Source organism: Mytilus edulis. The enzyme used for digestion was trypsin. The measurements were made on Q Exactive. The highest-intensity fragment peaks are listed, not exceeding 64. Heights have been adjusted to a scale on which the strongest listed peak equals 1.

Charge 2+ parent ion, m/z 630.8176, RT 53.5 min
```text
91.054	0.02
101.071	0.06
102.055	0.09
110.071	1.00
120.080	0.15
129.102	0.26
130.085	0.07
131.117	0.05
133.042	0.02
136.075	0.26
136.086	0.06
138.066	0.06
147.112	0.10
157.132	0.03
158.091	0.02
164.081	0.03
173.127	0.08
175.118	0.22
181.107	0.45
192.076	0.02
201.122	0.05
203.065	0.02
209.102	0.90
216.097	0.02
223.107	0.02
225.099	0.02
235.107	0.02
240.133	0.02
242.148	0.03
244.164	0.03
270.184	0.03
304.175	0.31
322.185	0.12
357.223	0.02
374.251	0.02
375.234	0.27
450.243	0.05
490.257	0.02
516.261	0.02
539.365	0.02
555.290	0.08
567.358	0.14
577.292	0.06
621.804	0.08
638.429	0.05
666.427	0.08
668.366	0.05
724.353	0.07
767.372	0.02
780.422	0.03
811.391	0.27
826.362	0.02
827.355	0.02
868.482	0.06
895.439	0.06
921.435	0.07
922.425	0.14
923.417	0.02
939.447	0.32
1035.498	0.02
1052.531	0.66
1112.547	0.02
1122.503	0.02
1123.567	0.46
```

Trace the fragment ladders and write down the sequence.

The 2+ precursor ion, m/z 630.8176, has neutral mass 1259.621 Da.

y series, C-terminal end first, starting from the mass of water plus a proton (19.018):
y1 175.118: +156.100 = R
y3 375.234: +200.116 = perhaps L/I + S, or T + V (order unknown)
y4 490.257: +115.023 = D
y5 577.292: +87.035 = S
y6 724.353: +147.061 = F
y7 811.391: +87.038 = S
y8 939.447: +128.056 = Q
y9 1052.531: +113.084 = L/I
y10 1123.567: +71.036 = A
Step from the last y ion to MH+: 137.06 = H

The b series goes from the N-terminus, and its starting value is a proton (1.007):
b2 209.102: +208.095 = perhaps A + H (order unknown)
b3 322.185: +113.083 = L/I
b4 450.243: +128.058 = Q

Sequence with mass gaps: HALQSFSD<200.116>R. L = Leu or Ile.

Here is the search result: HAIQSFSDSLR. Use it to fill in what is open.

Gap 200.116 -> SL (200.116)
Total: 1259.626 Da calculated, 1259.621 Da from the precursor.

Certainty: 99%
Fragment ions: 101.071: Q immonium, 110.071: H immonium, 120.080: F immonium, 158.091: y1-NH3, 175.118: y1, 181.107: a2, 203.065: internal SD, 209.102: b2, 216.097: internal QS, 235.107: internal SF, 242.148: internal IQ, 304.175: b3-H2O, 322.185: b3, 357.223: y3-H2O, 375.234: y3, 450.243: b4, 490.257: y4, 577.292: y5, 724.353: y6, 811.391: y7, 921.435: y8-H2O, 922.425: y8-NH3, 939.447: y8, 1035.498: y9-NH3, 1052.531: y9, 1123.567: y10
Probably mixed in: TVRPLVSDEDFEQTKK [z=3] - 147.112: y1, 201.122: b2, 567.358: b5, 666.427: b6, 780.422: y6, 868.482: b8, 1112.547: b10